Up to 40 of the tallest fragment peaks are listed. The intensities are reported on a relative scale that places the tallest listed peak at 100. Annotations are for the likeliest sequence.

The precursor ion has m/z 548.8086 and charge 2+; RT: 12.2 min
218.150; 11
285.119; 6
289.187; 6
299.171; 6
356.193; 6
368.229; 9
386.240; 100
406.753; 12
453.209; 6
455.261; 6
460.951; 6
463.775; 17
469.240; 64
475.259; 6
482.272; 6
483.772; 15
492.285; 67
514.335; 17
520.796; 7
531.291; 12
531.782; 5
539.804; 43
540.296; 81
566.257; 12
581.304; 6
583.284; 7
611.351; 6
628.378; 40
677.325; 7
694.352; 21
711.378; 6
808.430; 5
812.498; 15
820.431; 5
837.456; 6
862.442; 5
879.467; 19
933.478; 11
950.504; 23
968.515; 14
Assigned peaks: none
Suggested sequence: unknown
Neutral mass: 1095.603 Da

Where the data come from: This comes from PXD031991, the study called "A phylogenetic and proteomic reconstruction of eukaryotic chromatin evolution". Recorded for this sample: organism: Acanthamoeba castellanii; extract: acid-extracted histones. Protease: trypsin. Fragmentation by CID; spectra measured on Orbitrap Fusion Lumos.